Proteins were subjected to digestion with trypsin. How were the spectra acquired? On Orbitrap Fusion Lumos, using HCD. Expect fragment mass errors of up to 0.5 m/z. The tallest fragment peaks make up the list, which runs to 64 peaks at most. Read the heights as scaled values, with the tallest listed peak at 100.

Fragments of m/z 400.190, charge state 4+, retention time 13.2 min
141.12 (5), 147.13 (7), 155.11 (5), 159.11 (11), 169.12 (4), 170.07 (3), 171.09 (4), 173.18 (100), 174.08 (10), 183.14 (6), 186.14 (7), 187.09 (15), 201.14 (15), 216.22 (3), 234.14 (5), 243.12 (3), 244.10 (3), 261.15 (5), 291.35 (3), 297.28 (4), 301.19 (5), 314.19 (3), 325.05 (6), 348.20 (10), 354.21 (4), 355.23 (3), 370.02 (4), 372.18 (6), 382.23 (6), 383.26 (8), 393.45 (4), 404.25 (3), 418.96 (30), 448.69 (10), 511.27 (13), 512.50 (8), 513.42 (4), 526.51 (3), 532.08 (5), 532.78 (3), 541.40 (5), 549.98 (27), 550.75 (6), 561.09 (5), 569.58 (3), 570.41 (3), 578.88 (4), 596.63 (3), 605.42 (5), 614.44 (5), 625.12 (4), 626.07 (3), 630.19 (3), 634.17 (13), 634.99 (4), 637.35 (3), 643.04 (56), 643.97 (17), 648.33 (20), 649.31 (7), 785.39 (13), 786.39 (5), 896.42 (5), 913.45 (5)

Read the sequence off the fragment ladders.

Precursor: m/z 400.190; charge: 4+; neutral mass: 1596.731 Da.

In the y series, reading runs from the C-terminus and begins at water plus a proton (19.018):
y1 147.13: +128.11 = K/Q
y2 234.14: +87.01 = S
y? 348.20: +114.06 = maybe N, or G + G
y? 511.27: +163.07 = maybe Y
y? 648.33: +137.06 = H
y? 785.39: +137.06 = H
y? 913.45: +128.06 = K/Q
MH+ exceeds the last y ion by 684.29, corresponding to a gap, left open

From the N-terminus, the b series, with one proton (1.007) as its origin:
b2 201.14: +200.13 = a gap that could be A + E, or C + P, or L/I + S, or T + V
b3 314.19: +113.05 = L/I

Across the two ladders, b 314.19 to the complement of y 913.45: 371.11 = a gap, left open

Result: <200.13>L<371.11>(K/Q)HH<163.07><114.06>S(K/Q), incomplete where a mass is shown. I and L are not distinguished.

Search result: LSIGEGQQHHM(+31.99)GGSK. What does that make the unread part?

Gap 200.13 -> LS (200.116)
Gap 371.11 -> GEGQ (371.144)
Gap 163.07 -> M(+31.99) (163.030)
Gap 114.06 -> GG (114.043)
Peptide mass: 1596.731 Da (calculated).

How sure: 0.90
Ion assignments: 147.13 y1 | 173.18 a2 | 183.14 b2-H2O | 201.14 b2 | 234.14 y2 | 314.19 b3 | 348.20 y4 | 448.69 y8-NH3++ or y8-H2O++ | 511.27 y5 | 549.98 y10++ | 614.44 y11++ | 643.04 y12++ | 648.33 y6 | 649.31 y6 isotope | 785.39 y7 | 786.39 y7 isotope | 913.45 y8